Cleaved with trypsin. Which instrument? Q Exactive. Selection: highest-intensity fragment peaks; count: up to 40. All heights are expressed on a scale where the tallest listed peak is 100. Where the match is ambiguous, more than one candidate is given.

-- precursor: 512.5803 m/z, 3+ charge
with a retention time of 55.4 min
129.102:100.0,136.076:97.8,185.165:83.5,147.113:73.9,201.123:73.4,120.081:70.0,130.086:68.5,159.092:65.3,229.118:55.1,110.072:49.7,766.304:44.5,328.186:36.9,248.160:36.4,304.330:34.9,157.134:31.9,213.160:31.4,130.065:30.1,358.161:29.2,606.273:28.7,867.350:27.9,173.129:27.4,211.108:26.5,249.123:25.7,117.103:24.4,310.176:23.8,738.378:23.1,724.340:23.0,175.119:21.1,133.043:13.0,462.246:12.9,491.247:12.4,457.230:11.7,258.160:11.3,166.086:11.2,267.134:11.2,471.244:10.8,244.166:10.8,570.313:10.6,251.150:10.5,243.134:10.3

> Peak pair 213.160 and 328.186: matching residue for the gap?
Here the gap is 115.026, a match for aspartate (D) with its residue mass of 115.027.

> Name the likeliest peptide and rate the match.
LVDLEVTC[Carbamidomethyl]DNETK, probability 99%

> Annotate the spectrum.
y1-H2O: 129.10
y1-NH3: 130.09
immonium C(cam): 133.04
y1: 147.11
a2: 185.17
b2: 213.16
y2: 248.16
b3-H2O: 310.18
b3: 328.19
internal DLE: 358.16
internal VDLE: 457.23
y4: 491.25
b5: 570.31
y5: 606.27
y6: 766.30
y7: 867.35

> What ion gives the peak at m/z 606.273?
The peak at m/z 606.273 comes from y5, that is, the last 5 residues (DNETK), charge 1+.

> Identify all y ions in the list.
y1, y2, y4, y5, y6 and y7.

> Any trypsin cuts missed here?
No missed sites.

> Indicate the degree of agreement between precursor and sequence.
The m/z calculates to 512.5801, so the error is +0.4 ppm.